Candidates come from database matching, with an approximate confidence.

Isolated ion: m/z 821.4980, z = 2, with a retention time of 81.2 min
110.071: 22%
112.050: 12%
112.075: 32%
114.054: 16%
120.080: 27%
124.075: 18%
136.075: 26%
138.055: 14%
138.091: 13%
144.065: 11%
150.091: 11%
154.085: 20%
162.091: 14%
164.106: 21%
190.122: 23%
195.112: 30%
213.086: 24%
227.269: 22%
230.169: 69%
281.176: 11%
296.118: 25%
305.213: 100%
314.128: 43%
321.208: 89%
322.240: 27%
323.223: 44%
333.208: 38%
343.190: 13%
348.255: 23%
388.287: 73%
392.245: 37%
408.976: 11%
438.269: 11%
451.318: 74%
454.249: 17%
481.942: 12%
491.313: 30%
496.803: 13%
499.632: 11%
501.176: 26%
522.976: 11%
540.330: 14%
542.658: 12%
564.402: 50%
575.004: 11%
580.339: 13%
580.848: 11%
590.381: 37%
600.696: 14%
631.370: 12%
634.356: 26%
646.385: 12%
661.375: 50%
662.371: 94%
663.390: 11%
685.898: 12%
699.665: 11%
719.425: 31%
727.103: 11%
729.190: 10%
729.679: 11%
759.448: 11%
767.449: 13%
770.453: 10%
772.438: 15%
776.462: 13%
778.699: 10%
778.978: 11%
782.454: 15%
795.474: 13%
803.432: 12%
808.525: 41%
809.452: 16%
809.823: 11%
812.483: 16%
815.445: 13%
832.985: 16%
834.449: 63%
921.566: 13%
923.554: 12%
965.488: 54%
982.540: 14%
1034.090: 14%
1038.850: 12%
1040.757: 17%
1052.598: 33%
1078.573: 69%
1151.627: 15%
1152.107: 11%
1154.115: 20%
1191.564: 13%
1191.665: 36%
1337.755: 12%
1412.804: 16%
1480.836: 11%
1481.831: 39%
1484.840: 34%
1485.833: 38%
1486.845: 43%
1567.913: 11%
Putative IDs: {"[TMTpro]-SVVEDMILK[TMTpro]": "probable"}
Theoretical neutral mass: 1640.9668 Da; Precursor mass error: +8.9 ppm; Matched intensity: 28%; Bonds covered: 8 of 8; From protein: YEATS domain-containing protein 2 (YEATS2, Q9ULM3); Neutral mass: 1640.981 Da
Peak identities: 305.213 cleaved tag, 451.318 y1, 1078.573 b7, 834.449 b5, 965.488 b6, 564.402 y2, 808.525 y4, 590.381 b3, 392.245 b1, 1191.665 b8, 1052.598 y6, 719.425 b4, 491.313 b2, 812.483 precursor-18^2, 923.554 y5

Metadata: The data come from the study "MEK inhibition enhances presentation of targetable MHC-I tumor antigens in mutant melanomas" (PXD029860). Derived from Homo sapiens. Sample conditions: strain: SK-MEL-28; material: melanoma cells. Enzyme: trypsin. Run on Orbitrap Exploris 480, fragmented with HCD.